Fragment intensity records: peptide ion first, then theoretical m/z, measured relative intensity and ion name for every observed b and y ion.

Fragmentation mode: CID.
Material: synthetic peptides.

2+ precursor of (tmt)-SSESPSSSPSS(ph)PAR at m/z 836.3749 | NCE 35
317.202,11 <b1>
343.209,100 <y3>
391.166,1 <y7++>
404.234,12 <b2>
434.682,2 <y8++>
510.207,5 <y4>
526.724,2 <y10++>
533.277,66 <b3>
597.239,15 <y5>
620.309,65 <b4>
634.761,6 <y12++>
678.277,3 <y13++>
694.292,46 <y6>
717.362,18 <b5>
781.324,28 <y7>
804.394,62 <b6>
868.356,9 <y8>
891.426,27 <b7>
955.388,32 <y9>
978.458,69 <b8>
1052.441,30 <y10>
1075.510,10 <b9>
1139.473,19 <y11>
1162.542,7 <b10>
1268.516,1 <y12>
1329.541,3 <b11>
1355.547,6 <y13>
1497.631,19 <b13>

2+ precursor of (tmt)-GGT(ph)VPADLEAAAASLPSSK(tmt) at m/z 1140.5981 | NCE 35
344.213,3 <b2>
376.276,5 <y1>
463.308,7 <y2>
525.227,9 <b3>
550.340,2 <y3>
624.296,10 <b4>
630.854,1 <y11++>
647.393,100 <y4>
760.477,20 <y5>
792.385,3 <b6>
828.954,3 <y15++>
847.509,35 <y6>
878.488,1 <y16++>
907.412,30 <b7>
918.546,31 <y7>
968.995,3 <y17++>
989.583,25 <y8>
1020.496,7 <b8>
1060.620,20 <y9>
1131.657,6 <y10>
1149.539,4 <b9>
1220.576,8 <b10>
1260.700,12 <y11>
1291.613,10 <b11>
1362.650,12 <b12>
1373.784,63 <y12>
1433.688,14 <b13>
1488.811,7 <y13>
1520.719,2 <b14>
1559.848,2 <y14>
1633.804,4 <b15>
1656.901,100 <y15>
1755.969,28 <y16>
1904.920,1 <b18>

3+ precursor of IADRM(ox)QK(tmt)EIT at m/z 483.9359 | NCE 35
185.128,5 <b2>
233.150,9 <y2>
362.192,5 <y3>
366.179,2 <b6++>
424.258,5 <y5++>
456.257,5 <b4>
544.808,25 <b7++>
575.826,5 <y7++>
609.329,100 <b8++>
633.340,52 <y8++>
665.871,64 <b9++>
668.858,32 <y9++>

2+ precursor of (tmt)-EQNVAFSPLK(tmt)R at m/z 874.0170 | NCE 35
359.213,39 <b1>
415.276,2 <y5++>
487.271,31 <b2>
488.811,8 <y6++>
524.329,2 <y7++>
532.377,16 <y2>
573.863,20 <y8++>
601.314,76 <b3>
630.885,3 <y9++>
645.461,9 <y3>
694.914,69 <y10++>
700.383,86 <b4>
742.514,62 <y4>
771.420,72 <b5>
786.961,91 <b10++>
829.546,92 <y5>
918.488,51 <b6>
976.614,58 <y6>
1005.520,39 <b7>
1047.651,100 <y7>
1102.573,3 <b8>
1146.720,40 <y8>
1215.657,8 <b9>
1260.763,32 <y9>
1388.821,31 <y10>
1572.915,43 <b10>